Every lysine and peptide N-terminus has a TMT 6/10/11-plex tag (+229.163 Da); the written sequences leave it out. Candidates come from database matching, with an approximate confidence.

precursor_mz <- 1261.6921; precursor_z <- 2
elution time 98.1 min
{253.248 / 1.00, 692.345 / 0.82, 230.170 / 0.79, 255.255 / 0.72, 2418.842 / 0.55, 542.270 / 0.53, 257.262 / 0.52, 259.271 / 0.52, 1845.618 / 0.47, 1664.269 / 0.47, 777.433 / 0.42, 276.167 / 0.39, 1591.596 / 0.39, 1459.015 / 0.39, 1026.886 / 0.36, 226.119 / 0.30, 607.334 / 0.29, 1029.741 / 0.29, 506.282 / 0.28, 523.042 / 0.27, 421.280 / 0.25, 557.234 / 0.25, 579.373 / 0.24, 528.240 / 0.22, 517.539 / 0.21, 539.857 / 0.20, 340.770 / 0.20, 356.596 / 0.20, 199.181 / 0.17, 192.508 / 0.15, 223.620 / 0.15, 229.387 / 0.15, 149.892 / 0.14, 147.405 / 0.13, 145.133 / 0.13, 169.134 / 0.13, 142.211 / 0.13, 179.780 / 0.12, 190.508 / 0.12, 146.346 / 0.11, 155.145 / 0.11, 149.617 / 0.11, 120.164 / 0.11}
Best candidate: FEEGLPPILTALELLDHETR
Reliability: 60%
Ion assignments: 276.167 is y2 +TR, 542.270 is y4 +HE, 506.282 is b2 +FE, 692.345 is b4 +EG, 607.334 is a3, 230.170 is tag ion

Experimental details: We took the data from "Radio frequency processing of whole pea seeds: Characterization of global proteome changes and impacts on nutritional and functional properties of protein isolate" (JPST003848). Derived from Lathyrus oleraceus subsp. oleraceus. The peptides come from proteins digested with trypsin. Data were collected on Q Exactive.